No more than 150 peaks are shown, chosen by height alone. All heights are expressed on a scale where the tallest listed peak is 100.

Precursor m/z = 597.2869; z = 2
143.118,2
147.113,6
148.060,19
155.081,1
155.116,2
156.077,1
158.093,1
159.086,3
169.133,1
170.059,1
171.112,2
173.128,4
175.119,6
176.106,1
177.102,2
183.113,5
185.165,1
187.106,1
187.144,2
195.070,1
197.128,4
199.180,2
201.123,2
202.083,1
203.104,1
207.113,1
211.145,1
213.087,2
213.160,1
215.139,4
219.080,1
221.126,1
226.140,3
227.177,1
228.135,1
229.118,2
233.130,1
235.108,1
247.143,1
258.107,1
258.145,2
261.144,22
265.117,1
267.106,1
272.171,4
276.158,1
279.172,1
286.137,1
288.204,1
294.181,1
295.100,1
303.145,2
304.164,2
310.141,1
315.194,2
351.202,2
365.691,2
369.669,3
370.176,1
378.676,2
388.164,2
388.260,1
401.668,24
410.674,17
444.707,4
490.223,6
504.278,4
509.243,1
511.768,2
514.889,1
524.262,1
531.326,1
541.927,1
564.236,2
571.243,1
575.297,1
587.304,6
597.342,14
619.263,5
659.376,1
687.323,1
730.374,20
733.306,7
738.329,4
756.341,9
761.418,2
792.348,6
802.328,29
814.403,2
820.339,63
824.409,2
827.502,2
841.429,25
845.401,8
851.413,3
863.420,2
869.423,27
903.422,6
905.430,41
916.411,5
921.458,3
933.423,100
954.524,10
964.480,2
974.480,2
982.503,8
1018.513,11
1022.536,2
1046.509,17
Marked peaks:
ion	m/z
y1	148.06
y2	261.14
y5	575.30
b3	490.22
b4	619.26
b5	733.31
b6	820.34
b6 2+	410.67
b7	933.42
b8	1046.51
y6-NH3	687.32
b6-CH4SO	756.34
b6-H2O	802.33
b6-H2O 2+	401.67
b7-CH4SO	869.42
b8-CH4SO	982.50
a2	315.19
a6	792.35
a7	905.43
a8	1018.51
internal SL-CO	173.13
internal SL-H2O	183.11
internal LI-CO	199.18
internal SL	201.12
internal NS	202.08
internal LI	227.18
Candidate sequences:
  RWM(+15.99)ENSLIE - 0.75
  RW(+15.99)MENSLIE - 0.20
Observed mass: 1192.559 Da

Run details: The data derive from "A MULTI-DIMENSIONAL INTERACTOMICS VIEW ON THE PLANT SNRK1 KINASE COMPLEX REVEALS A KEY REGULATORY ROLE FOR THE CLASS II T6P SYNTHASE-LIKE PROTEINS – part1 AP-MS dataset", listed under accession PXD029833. Sample: Arabidopsis thaliana. The peptides result from digestion with trypsin.